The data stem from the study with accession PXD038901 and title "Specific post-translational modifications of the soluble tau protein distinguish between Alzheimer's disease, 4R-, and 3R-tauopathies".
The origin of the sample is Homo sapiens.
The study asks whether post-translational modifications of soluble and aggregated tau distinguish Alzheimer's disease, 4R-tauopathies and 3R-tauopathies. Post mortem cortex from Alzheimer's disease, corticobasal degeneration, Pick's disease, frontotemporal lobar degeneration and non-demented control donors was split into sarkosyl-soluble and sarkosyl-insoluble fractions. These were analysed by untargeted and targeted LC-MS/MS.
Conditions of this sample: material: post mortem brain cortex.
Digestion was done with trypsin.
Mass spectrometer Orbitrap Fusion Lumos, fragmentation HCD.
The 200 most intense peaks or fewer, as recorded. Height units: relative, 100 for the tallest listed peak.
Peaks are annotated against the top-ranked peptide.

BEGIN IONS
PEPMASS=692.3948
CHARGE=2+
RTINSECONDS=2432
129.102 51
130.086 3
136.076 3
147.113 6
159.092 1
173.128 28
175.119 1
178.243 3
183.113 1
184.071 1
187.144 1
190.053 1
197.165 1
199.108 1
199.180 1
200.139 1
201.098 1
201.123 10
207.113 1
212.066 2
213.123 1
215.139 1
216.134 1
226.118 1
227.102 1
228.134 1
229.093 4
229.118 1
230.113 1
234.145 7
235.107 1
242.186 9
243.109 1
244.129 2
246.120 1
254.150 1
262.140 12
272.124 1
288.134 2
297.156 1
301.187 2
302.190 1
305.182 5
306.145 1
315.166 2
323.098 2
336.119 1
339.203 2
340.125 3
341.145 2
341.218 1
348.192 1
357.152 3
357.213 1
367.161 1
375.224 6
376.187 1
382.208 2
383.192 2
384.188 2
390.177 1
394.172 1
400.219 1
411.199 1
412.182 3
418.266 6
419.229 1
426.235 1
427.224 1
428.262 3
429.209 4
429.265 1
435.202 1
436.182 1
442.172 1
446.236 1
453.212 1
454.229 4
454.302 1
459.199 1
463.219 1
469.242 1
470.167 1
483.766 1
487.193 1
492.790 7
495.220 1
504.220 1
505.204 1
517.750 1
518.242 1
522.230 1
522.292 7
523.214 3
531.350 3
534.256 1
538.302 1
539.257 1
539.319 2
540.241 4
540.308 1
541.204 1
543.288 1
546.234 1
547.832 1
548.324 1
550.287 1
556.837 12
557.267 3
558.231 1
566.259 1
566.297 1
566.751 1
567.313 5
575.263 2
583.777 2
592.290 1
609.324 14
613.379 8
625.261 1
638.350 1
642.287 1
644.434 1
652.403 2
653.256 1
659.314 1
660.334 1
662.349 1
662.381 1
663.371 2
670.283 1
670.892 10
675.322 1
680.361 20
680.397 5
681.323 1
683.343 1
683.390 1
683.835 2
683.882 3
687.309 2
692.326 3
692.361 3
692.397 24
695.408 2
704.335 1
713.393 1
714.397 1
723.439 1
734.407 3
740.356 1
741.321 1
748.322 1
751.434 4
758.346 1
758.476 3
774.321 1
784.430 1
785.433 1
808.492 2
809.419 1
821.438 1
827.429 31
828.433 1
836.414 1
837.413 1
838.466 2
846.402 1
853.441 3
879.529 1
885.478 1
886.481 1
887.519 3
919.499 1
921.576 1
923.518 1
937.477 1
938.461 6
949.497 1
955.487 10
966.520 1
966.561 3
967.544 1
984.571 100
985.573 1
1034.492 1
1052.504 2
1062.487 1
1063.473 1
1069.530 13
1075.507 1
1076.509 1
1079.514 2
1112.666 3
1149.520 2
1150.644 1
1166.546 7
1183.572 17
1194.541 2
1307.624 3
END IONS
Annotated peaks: [(147.11, "y(1)"), (234.15, "y(2)"), (305.18, "y(3)"), (418.27, "y(4)"), (531.35, "y(5)"), (644.43, "y(6)"), (758.48, "y(7)"), (887.52, "y(8)"), (984.57, "y(9)"), (492.79, "y(9)^2"), (1112.67, "y(10)"), (556.84, "y(10)^2"), (613.38, "y(11)^2"), (272.12, "b(2)"), (400.22, "b(3)"), (740.36, "b(6)"), (853.44, "b(7)"), (427.22, "b(7)^2"), (966.52, "b(8)"), (483.77, "b(8)^2"), (540.31, "b(9)^2"), (1150.64, "b(10)"), (129.10, "y(1)-18"), (130.09, "y(1)-17"), (216.13, "y(2)-18"), (966.56, "y(9)-18"), (967.54, "y(9)-17"), (547.83, "y(10)-18^2"), (548.32, "y(10)-17^2"), (382.21, "b(3)-18"), (383.19, "b(3)-17"), (836.41, "b(7)-17"), (949.50, "b(8)-17"), (567.31, "b(10)-17^2"), (244.13, "a(2)"), (683.39, "p-18^2"), (683.88, "p-17^2"), (692.40, "p^2"), (341.15, "int. PEN"), (341.22, "int. NLL"), (454.23, "int. PENL"), (454.30, "int. NLLL"), (469.24, "int. KPEN"), (680.40, "int. PENLLL"), (985.57, "y(9) iso1")]
Leading candidate: (carb)-DLKPENLLLASK
Confidence: likely
Observed mass: 1382.775 Da